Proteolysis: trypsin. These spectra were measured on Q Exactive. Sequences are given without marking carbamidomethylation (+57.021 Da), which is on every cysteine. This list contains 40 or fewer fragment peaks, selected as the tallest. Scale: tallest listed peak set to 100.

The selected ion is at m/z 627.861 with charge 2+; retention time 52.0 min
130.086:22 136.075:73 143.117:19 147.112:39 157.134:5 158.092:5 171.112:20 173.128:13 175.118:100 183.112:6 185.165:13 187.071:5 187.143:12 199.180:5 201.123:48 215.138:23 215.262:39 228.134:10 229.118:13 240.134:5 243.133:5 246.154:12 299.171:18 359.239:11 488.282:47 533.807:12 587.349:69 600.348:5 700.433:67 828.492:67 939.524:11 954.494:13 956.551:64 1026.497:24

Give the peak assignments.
[(175.118, "y(1)+"), (246.154, "y(2)+"), (359.239, "y(3)+"), (488.282, "y(4)+"), (587.349, "y(5)+"), (700.433, "y(6)+"), (828.492, "y(7)+"), (956.551, "y(8)+"), (171.112, "b(2)+"), (299.171, "b(3)+"), (158.092, "y(1)-NH3+"), (939.524, "y(8)-NH3+"), (533.807, "y(9)-H2O++"), (143.117, "a(2)+"), (201.123, "int. VE-CO"), (215.138, "int. EI-CO"), (229.118, "int. VE"), (243.133, "int. EI")]

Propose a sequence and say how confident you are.
LGQQQLVEIAR (prob. 0.99)

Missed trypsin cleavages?
None were missed.

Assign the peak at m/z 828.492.
For m/z 828.492, the assignment is y(7)+: the last 7 residues (QLVEIAR), charge 1+.

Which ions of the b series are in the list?
b2 and b3.

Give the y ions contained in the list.
y1, y2, y3, y4, y5, y6, y7 and y8.